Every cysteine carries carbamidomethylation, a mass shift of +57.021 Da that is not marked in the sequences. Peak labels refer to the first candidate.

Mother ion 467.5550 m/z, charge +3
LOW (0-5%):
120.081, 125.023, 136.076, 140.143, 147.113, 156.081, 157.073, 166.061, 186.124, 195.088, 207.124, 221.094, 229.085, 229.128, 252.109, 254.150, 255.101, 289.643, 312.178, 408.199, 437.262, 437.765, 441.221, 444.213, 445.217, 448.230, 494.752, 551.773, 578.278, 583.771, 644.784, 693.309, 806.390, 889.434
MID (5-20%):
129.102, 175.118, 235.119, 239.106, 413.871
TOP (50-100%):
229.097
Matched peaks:
y1: 175.118
b2: 235.119
y2: 312.178
y5: 693.309
y4: 578.278
y3: 441.221
y4^2: 289.643
y9-CH4SO^2: 551.773
y7-CH4SO: 889.434
b4: 448.230
a2: 207.124
y6: 806.390
y9^2: 583.771
Possible sequences:
1. PHNVM[+15.9949]IDHEHR, probability 0.99
Modifications: oxidation on M5
Monoisotopic mass: 1399.6415 Da
Precursor error: +1.2 ppm
Intensity explained: 21%
Cleavages seen: 8 of 10
Observed mass: 1399.643 Da
Residues the ladder does not order: P1-H2, N3-V4

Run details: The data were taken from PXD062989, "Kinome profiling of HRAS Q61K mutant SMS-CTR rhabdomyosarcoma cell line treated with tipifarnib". The sample was sourced from Homo sapiens. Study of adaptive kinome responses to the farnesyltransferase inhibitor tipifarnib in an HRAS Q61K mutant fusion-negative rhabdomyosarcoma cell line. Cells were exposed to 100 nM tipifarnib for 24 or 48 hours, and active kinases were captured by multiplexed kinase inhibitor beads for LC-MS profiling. Enzymatic digestion was performed using trypsin. MS/MS on Q Exactive HF, fragmentation by HCD.